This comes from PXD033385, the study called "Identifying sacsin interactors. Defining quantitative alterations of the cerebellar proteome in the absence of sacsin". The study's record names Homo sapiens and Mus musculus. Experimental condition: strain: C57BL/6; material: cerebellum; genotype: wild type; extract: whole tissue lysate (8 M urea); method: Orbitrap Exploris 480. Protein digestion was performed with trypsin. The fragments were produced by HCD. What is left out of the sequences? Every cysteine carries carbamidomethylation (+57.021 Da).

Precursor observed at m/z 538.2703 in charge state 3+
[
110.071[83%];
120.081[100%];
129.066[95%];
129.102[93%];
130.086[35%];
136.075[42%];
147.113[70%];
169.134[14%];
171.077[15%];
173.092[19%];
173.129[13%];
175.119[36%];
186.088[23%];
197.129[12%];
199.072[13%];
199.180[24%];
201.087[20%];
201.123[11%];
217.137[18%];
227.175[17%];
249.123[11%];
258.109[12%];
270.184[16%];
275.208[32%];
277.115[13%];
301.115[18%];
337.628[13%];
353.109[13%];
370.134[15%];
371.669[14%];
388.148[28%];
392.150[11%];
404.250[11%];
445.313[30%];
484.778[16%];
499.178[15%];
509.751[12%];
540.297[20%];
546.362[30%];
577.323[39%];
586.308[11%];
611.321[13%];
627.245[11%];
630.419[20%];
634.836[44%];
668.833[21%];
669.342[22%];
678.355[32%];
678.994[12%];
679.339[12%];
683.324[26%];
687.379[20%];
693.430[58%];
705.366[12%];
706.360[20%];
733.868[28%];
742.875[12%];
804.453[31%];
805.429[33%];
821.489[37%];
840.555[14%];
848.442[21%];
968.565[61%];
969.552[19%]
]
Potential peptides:
  GAESDGQFQFTGIKK, probability 99%
Formula: C71H109N19O24 | Calculated mass: 1611.7893 Da | Precursor error: -0.1 ppm | Share of listed intensity explained: 58% | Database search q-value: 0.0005 | Taxon: Mus musculus | Peptide ends: one end was not made by the enzyme | Stretches of unproven order: G1-A2, G6-Q7, G12-I13
Fragment annotation: 120.081 = imm F | 129.066 = b2 | 129.102 = y1-H2O | 147.113 = y1 | 968.565 = y8 | 693.430 = y6 | 634.836 = y11^2 | 577.323 = y10^2 | 821.489 = y7 | 130.086 = y1-NH3 | 678.355 = y12^2 | 275.208 = y2 | 546.362 = y5 | 445.313 = y4 | 388.148 = int(SDGQ) | 733.868 = y13-H2O^2 | 186.088 = int(GQ) | 669.342 = y12-H2O^2 | 540.297 = y9-NH3^2 | 201.087 = int(AE) | 173.092 = int(AE-CO) | 301.115 = int(DGQ) | 484.778 = y8^2 | 499.178 = b6-H2O | 258.109 = b3 | 742.875 = y13^2 | 249.123 = int(FT)